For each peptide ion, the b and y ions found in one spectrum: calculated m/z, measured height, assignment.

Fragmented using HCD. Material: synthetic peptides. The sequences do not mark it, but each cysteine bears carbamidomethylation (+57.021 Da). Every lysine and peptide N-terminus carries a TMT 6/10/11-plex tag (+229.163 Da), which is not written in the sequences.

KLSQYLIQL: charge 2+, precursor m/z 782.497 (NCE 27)
260.160  18.0 y2
373.245  6.0 y3
458.305  5.0 b4(2+)
539.837  19.0 b5(2+)
587.428  3.0 b1
596.379  70.0 b6(2+)
652.921  100.0 b7(2+)
700.512  2.0 b2
716.950  79.0 b8(2+)
915.603  2.0 b4
1078.666  3.0 b5
1191.750  7.0 b6
1304.834  10.0 b7

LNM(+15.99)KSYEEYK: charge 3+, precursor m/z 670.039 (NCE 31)
343.254  81.0 b1
376.276  59.0 y1
457.297  30.0 b2
481.299  34.0 b4(2+)
524.815  46.0 b5(2+)
539.339  100.0 y2
604.333  10.0 b3
606.347  60.0 b6(2+)
668.382  78.0 y3
702.892  54.0 y7(2+)
735.389  64.0 b8(2+)
776.410  14.0 y8(2+)
797.424  67.0 y4
816.921  28.0 b9(2+)
833.432  69.0 y9(2+)
960.488  37.0 y5
1047.520  34.0 y6
1632.834  10.0 b9

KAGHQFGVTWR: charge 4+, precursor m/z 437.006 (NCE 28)
175.119  5.0 y1
231.627  1.0 y3(2+)
284.853  6.0 b4(3+)
327.540  41.0 b5(3+)
344.179  2.0 y8(3+)
358.247  12.0 b3(2+)
361.198  4.0 y2
376.562  8.0 b6(3+)
383.206  1.0 y6(2+)
395.570  13.0 b7(3+)
426.776  100.0 b4(2+)
428.592  2.0 b8(3+)
447.235  1.0 y7(2+)
462.246  20.0 y3
490.806  20.0 b5(2+)
524.301  1.0 b10(3+)
561.314  5.0 y4
564.340  1.0 b6(2+)
592.851  4.0 b7(2+)
618.336  29.0 y5
765.404  11.0 y6

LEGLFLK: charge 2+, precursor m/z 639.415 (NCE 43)
343.254  67.0 b1
376.276  100.0 y1
472.297  50.0 b2
489.360  43.0 y2
529.318  53.0 b3
636.428  27.0 y3
642.402  51.0 b4
749.512  5.0 y4
789.471  25.0 b5
806.534  13.0 y5
902.555  5.0 b6
935.576  8.0 y6

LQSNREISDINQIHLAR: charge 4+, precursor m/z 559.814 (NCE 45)
175.119  35.0 y1
246.156  13.0 y2
248.653  11.0 y4(2+)
343.254  11.0 b1
359.240  23.0 y3
369.224  2.0 y6(2+)
414.748  5.0 b5(2+)
471.313  7.0 b2
479.269  17.0 b6(2+)
496.299  39.0 y4
535.811  5.0 b7(2+)
558.345  3.0 b3
579.327  7.0 b8(2+)
609.383  10.0 y5
636.841  100.0 b9(2+)
672.388  4.0 b4
693.383  4.0 b10(2+)
737.442  4.0 y6
750.404  12.0 b11(2+)
814.434  2.0 b12(2+)
851.485  4.0 y7
957.531  1.0 b6
1272.675  4.0 b9